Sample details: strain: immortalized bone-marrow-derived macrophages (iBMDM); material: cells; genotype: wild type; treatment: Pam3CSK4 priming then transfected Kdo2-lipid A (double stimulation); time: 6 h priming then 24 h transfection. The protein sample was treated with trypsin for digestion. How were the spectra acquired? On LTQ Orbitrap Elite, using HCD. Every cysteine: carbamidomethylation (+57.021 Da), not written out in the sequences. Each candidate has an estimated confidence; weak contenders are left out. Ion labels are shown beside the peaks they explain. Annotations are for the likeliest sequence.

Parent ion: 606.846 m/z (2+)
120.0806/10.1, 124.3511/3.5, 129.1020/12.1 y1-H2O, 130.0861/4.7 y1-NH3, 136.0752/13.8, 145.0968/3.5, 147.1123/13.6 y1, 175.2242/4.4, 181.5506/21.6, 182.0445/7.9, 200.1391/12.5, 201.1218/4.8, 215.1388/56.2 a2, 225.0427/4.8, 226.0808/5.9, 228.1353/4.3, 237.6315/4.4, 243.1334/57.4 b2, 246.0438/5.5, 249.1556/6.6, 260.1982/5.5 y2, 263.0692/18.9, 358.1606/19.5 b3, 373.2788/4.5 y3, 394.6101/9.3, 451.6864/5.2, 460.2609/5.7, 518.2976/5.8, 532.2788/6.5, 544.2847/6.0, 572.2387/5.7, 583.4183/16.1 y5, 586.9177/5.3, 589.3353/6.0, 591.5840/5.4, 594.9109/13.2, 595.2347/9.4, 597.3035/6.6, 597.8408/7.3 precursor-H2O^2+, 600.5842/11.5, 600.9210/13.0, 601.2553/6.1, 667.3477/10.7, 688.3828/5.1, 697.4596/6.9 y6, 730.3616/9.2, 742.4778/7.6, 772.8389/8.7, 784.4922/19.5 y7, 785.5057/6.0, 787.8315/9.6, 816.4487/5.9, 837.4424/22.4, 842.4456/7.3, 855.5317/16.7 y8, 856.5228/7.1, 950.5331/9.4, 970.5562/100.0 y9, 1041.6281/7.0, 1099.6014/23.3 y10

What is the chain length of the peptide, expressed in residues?
11 amino acid residues.

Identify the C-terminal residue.
Lysine (K).

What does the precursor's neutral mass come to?
1211.677 Da, where the mass equals 2 times (m/z − 1.00728).

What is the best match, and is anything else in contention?
IEDASNPLLLK
Est. probability: 99%